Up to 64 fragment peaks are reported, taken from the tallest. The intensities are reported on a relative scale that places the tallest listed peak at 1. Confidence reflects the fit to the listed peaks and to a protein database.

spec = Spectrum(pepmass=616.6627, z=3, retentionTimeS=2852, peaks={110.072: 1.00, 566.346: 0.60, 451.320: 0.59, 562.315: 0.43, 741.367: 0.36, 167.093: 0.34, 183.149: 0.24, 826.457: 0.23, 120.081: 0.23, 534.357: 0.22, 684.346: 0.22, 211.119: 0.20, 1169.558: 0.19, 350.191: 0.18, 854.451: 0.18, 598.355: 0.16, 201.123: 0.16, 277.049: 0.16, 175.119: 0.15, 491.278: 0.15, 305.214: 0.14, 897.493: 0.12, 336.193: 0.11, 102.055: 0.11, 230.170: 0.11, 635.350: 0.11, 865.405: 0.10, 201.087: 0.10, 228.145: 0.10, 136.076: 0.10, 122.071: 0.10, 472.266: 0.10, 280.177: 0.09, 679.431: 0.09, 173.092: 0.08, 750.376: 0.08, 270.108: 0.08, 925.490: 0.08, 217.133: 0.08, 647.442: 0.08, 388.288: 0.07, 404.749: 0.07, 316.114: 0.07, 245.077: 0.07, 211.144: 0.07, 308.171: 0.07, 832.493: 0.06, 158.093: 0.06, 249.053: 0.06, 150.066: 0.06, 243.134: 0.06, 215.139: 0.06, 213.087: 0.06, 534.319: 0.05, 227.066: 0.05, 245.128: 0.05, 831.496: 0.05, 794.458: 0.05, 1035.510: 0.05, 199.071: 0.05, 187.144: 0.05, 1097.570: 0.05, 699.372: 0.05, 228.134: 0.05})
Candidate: ARPFPDGLAEDIDK[+304.2071] - 99%
Modified residues: a TMTpro tag on K14; Formula: C76[13C]7H131N19[15N]2O26; Calculated monoisotopic mass: 1846.9750 Da; Precursor error: -4.7 ppm; Explained intensity: 41%; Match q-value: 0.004; From protein: Elongation factor 2 (EEF2, P13639); Taxon: Homo sapiens; Measured neutral mass: 1846.966 Da
Peak annotations: 102.055 is imm. E | 120.081 is imm. F | 211.119 is b2-NH3 | 228.145 is b2 | 270.108 is int(PDG) | 305.214 is tag ion | 308.171 is b3-NH3 | 316.114 is int(AED) | 451.320 is y1 | 472.266 is b4 | 566.346 is y2 | 679.431 is y3 | 684.346 is b6 | 741.367 is b7 | 794.458 is y4 | 826.457 is a8 | 854.451 is b8 | 897.493 is a9 | 925.490 is b9 | 1169.558 is b11

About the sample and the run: Material from Homo sapiens was analysed. Sample details: strain: HEK293; material: cells; fraction: 2. The peptides come from proteins digested with trypsin. Mass spectrometer: Q Exactive. Fragmentation method: HCD.